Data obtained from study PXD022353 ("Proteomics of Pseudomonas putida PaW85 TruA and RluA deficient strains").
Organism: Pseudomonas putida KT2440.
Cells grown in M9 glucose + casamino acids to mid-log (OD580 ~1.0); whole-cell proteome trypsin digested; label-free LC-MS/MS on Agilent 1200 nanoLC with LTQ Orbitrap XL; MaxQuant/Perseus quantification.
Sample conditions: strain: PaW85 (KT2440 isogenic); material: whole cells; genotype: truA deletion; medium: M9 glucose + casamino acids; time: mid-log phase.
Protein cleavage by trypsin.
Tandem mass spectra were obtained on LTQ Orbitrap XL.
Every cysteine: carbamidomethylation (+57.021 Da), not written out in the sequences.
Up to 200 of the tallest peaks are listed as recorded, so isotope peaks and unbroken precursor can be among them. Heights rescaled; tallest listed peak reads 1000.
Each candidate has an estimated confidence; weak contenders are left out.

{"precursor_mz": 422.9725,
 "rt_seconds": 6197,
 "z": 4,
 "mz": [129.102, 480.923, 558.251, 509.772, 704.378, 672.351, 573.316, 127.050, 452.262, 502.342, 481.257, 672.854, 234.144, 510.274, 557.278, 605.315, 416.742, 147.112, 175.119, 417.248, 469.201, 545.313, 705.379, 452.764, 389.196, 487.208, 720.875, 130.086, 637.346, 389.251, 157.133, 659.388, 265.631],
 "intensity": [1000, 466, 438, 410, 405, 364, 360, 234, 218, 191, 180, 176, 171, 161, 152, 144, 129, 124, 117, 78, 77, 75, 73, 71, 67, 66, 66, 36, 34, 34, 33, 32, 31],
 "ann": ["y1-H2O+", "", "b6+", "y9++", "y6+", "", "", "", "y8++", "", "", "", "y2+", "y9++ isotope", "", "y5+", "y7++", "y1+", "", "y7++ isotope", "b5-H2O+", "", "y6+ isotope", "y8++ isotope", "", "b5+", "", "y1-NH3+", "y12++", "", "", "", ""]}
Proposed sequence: GDDKAAIDAKVEELSK
ID confidence: 0.99
Modifications: none | Calculated monoisotopic mass: 1687.8628 Da | Precursor mass error: -1.2 ppm | Explained intensity: 59% | Bonds covered: 10 of 15 | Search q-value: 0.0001 | Source protein: Chaperone protein DnaK (dnaK, Q88DU2) | Organism: Pseudomonas putida | Stretches of unproven order: G1-K4, E12-L14